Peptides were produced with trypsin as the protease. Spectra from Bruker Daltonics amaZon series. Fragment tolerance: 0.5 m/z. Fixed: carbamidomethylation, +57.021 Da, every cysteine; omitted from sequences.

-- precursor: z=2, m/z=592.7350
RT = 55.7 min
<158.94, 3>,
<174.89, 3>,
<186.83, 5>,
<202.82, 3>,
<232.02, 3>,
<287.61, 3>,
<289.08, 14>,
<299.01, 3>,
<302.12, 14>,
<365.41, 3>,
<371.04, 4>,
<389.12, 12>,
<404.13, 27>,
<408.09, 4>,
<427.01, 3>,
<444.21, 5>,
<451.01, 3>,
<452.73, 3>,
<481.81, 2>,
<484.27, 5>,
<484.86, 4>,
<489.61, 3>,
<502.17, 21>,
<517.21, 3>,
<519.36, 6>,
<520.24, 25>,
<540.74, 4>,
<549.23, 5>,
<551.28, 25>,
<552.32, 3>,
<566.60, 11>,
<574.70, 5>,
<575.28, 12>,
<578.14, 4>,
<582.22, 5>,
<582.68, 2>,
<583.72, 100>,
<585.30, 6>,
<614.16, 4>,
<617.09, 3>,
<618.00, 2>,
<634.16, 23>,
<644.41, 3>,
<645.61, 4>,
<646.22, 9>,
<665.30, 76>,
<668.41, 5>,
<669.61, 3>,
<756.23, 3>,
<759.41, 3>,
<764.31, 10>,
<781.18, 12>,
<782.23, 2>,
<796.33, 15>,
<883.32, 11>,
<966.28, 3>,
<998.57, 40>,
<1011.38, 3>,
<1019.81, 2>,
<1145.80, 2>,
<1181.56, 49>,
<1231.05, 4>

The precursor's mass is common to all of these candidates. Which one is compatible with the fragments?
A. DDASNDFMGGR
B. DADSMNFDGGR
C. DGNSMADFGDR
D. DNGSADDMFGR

Answer: B, DADSMNFDGGR.

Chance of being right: 99%
Peak identities: 232.02 = y2; 289.08 = y3; 302.12 = b3; 371.04 = b4-H2O; 389.12 = b4; 404.13 = y4; 502.17 = b5-H2O; 520.24 = b5; 551.28 = y5; 552.32 = y5 13C; 583.72 = precursor-H2O 2+; 617.09 = b6-NH3; 634.16 = b6; 665.30 = y6; 764.31 = b7-NH3; 781.18 = b7; 782.23 = b7 13C; 796.33 = y7; 883.32 = y8; 998.57 = y9